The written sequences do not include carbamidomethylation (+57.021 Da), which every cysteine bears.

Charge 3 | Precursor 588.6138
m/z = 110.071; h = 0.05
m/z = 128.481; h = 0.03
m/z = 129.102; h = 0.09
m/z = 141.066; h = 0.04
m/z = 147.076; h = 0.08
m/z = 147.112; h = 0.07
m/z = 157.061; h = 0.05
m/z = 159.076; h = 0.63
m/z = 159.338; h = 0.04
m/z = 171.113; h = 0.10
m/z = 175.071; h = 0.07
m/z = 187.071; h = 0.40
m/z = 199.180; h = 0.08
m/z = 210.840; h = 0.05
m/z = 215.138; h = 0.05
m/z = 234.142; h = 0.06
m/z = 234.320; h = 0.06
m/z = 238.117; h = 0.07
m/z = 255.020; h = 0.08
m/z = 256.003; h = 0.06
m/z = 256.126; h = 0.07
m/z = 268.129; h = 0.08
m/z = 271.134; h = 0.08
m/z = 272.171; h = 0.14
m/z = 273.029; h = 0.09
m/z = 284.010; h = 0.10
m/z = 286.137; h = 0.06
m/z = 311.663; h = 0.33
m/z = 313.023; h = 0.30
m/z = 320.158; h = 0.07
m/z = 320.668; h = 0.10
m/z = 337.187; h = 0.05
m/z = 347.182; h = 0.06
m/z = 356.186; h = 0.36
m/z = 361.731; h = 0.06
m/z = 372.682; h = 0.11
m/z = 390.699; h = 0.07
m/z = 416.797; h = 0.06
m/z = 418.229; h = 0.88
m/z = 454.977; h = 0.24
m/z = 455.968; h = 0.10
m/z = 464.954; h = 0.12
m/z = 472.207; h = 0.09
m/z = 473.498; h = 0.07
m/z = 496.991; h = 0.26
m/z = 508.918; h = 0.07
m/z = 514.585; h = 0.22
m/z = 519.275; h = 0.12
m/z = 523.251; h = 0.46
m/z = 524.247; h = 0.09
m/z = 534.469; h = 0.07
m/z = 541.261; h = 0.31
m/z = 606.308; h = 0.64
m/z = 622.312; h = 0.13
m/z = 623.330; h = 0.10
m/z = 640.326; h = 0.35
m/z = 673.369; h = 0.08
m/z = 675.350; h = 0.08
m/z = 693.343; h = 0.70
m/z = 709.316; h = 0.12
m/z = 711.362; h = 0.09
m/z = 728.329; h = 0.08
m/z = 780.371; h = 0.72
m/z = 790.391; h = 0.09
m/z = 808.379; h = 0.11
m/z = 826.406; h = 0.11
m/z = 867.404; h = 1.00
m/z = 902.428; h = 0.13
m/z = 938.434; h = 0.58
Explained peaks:
- y1-H2O, 129.102
- internal SS-CO, 147.076
- y1, 147.112
- internal SS-H2O, 157.061
- a2, 159.076
- internal VA, 171.113
- internal SS, 175.071
- b2, 187.071
- y2, 234.142
- a3, 256.126
- internal PTS-H2O, 268.129
- internal PTS, 286.137
- y4, 418.229
- b5, 472.207
- y5, 519.275
- internal PTSPAS, 541.261
- y6, 606.308
- y7, 693.343
- b8-H2O, 709.316
- y8, 780.371
- b9-H2O, 808.379
- y9, 867.404
- y10, 938.434
Hits:
1) DAPTSPASVASSSSTPSSK | near certain
Chemical formula: C71H118N20O32
Theoretical neutral mass: 1762.8221 Da
Matched intensity: 56%
Backbone bonds with an ion: 11 of 18
Protein: Transducin-like enhancer protein 3 (TLE3, Q04726)
Organism: Homo sapiens
Order not fixed by the main ion series: D1-A2, P3-S5, P6-V9, P16-S17

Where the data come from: The origin of the sample is Homo sapiens. The peptides result from digestion with trypsin. Fragmentation technique: HCD.